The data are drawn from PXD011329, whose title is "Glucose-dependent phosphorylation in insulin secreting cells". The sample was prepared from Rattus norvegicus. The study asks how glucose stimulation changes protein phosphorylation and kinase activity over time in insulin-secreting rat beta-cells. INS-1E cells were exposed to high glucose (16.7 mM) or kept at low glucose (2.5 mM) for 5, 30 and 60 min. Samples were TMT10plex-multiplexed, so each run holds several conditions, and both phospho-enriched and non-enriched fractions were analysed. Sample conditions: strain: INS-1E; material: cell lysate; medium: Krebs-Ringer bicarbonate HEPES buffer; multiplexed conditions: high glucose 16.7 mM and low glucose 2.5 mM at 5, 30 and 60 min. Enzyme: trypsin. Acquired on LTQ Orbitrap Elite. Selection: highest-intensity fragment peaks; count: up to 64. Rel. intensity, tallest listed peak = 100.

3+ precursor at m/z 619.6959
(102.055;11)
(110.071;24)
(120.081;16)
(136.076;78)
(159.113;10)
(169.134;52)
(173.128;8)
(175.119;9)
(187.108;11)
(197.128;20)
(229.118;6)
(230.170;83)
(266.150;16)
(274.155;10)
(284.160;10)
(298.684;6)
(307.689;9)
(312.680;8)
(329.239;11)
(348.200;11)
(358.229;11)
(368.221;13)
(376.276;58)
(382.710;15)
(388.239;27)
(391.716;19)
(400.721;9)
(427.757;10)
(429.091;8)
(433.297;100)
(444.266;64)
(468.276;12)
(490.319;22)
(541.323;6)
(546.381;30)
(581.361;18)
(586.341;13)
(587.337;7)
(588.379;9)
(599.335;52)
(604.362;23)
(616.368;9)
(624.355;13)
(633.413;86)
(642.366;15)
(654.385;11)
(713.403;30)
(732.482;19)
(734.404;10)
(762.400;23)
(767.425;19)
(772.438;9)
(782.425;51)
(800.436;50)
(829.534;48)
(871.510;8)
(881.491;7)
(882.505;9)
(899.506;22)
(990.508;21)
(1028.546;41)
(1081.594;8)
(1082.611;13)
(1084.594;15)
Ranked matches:
- (tmt)-VDPTASVEPVSLGK(tmt) [99%]
Formula: C77[13C]8H143N17[15N]2O26
Precursor mass error: -0.1 ppm
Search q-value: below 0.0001
Protein's organism: Rattus norvegicus
Neutral mass: 1856.066 Da
Explained peaks:
(102.055;11) immonium E
(110.071;24) ?
(120.081;16) ?
(136.076;78) ?
(159.113;10) internal SV-CO
(169.134;52) internal PV-CO
(173.128;8) ?
(175.119;9) ?
(187.108;11) internal SV
(197.128;20) internal PV
(229.118;6) internal VE
(230.170;83) whole tag
(266.150;16) internal PVS-H2O
(274.155;10) ?
(284.160;10) internal PVS
(298.684;6) ?
(307.689;9) ?
(312.680;8) ?
(329.239;11) b1
(348.200;11) ?
(358.229;11) y5-NH3++
(368.221;13) ?
(376.276;58) y1
(382.710;15) ?
(388.239;27) ?
(391.716;19) ?
(400.721;9) ?
(427.757;10) ?
(429.091;8) ?
(433.297;100) y2
(444.266;64) b2
(468.276;12) ?
(490.319;22) ?
(541.323;6) b3
(546.381;30) y3
(581.361;18) ?
(586.341;13) ?
(587.337;7) ?
(588.379;9) ?
(599.335;52) ?
(604.362;23) ?
(616.368;9) ?
(624.355;13) b4-H2O
(633.413;86) y4
(642.366;15) b4
(654.385;11) ?
(713.403;30) b5
(732.482;19) y5
(734.404;10) ?
(762.400;23) ?
(767.425;19) ?
(772.438;9) a6
(782.425;51) b6-H2O
(800.436;50) b6
(829.534;48) y6
(871.510;8) a7
(881.491;7) b7-H2O
(882.505;9) ?
(899.506;22) b7
(990.508;21) ?
(1028.546;41) b8
(1081.594;8) ?
(1082.611;13) ?
(1084.594;15) ?